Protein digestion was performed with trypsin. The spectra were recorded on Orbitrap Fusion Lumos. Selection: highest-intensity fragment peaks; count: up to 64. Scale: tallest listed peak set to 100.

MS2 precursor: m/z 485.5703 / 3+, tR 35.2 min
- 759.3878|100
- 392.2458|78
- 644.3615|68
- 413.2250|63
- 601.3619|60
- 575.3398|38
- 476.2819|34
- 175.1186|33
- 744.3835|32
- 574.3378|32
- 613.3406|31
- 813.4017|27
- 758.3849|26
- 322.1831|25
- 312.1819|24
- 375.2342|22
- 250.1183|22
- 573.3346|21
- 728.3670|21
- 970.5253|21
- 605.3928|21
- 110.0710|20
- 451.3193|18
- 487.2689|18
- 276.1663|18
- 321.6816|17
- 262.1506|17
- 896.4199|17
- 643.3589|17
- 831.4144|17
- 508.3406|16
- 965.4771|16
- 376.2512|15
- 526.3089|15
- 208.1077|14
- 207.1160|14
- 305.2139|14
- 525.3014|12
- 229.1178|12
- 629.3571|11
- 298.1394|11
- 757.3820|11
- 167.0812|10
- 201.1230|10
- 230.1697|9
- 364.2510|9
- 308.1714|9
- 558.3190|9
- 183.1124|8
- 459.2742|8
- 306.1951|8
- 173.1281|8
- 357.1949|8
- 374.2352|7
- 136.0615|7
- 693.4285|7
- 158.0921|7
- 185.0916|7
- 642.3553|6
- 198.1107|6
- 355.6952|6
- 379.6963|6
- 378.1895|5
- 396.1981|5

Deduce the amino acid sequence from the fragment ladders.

Neutral precursor mass: 1453.689 Da, from m/z 485.5703 at charge 3+.

y ions: C-terminus first, starting mass water plus a proton (19.018):
y1 175.1186: +156.1008 = R
y2 276.1663: +101.0477 = T
y3 413.2250: +137.0587 = H
y4 526.3089: +113.0839 = L/I
y5 613.3406: +87.0317 = S
y6 728.3670: +115.0264 = D
From the last y ion up to MH+: 726.33 = an open gap

These steps get as far as <726.33>DSLHTR, leaving the gaps open. L stands for leucine or isoleucine, which have the same mass.

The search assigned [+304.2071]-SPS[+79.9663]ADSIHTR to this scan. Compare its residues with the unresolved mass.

Gap 726.33 -> [+304.2071]-SPS[+79.9663]A (726.327)
The whole peptide comes to 1453.689 Da, against 1453.689 measured.

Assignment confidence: very high
Ions assigned:
- immonium H, 110.0710
- y1-NH3, 158.0921
- y1, 175.1186
- y3-H2O++, 198.1107
- y3++, 207.1160
- y2, 276.1663
- cleaved tag, 305.2139
- a1, 364.2510
- b1, 392.2458
- y3-NH3, 396.1981
- y3, 413.2250
- y4, 526.3089
- b3-H3PO4, 558.3190
- y5, 613.3406
- b4-H3PO4, 629.3571
- y6, 728.3670
- b5-H3PO4, 744.3835
- b6-H3PO4, 831.4144
- y9-H3PO4, 965.4771